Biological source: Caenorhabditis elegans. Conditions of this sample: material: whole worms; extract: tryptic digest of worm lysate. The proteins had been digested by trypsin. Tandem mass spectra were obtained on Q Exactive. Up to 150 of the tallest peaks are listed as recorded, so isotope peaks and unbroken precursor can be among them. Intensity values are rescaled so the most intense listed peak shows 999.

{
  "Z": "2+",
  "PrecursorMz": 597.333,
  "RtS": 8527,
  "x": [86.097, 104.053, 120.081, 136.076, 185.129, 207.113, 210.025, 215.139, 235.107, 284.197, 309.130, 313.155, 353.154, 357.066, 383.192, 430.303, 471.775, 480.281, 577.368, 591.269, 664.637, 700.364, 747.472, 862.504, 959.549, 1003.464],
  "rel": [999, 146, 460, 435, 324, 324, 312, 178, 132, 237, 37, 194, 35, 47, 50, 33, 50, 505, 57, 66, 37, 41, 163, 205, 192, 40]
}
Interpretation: YAPDGLFGLLK, secure
Mods: none
Calculated monoisotopic mass: 1192.6492 Da
Intensity explained: 73%
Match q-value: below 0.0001
Source protein: Glycoside hydrolase family 1 protein (klo-1, Q18758)
Residues: 351-361
Protein's organism: Caenorhabditis elegans
Stretches of unproven order: Y1-A2, G5-L6, G8-K11
Explained peaks: 86.10 = immonium L/I; 120.08 = immonium F; 136.08 = immonium Y; 207.11 = a2+; 235.11 = b2+; 284.20 = internal-GLL; 383.19 = internal-PDGL; 430.30 = y4+; 471.78 = y9-NH3++; 480.28 = y9++; 577.37 = y5+; 747.47 = y7+; 862.50 = y8+; 959.55 = y9+